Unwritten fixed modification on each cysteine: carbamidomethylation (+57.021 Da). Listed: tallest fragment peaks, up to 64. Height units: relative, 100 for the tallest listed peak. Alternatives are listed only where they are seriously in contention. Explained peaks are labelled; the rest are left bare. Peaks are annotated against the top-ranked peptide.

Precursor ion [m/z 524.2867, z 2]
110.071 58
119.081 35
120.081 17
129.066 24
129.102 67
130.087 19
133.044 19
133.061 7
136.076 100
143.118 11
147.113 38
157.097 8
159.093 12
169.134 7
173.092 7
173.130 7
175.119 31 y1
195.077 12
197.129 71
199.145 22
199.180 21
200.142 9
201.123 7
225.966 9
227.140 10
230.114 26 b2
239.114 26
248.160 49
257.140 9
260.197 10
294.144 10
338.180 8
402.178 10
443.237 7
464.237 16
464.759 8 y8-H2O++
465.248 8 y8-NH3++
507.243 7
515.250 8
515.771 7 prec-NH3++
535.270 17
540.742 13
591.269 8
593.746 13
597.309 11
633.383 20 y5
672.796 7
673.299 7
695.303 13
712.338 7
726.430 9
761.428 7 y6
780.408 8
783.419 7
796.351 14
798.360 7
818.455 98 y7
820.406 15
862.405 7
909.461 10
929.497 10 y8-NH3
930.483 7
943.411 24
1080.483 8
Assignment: TQGQMTIIR
Confidence: 99%
PTMs: none; Matched intensity: 18%; Cleavages seen: 4 of 8; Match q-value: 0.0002; Neutral mass: 1046.559 Da; Residues whose order the peaks leave open: T1-Q2, M5-I8

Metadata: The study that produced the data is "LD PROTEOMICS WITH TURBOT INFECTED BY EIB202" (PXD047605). This one is from Scophthalmus maximus. Experimental condition: material: liver lipid droplets; time: 48 hours post-injection; treatment: PBS injection (control). Protease: trypsin. Data were collected with HCD fragmentation on Q Exactive HF.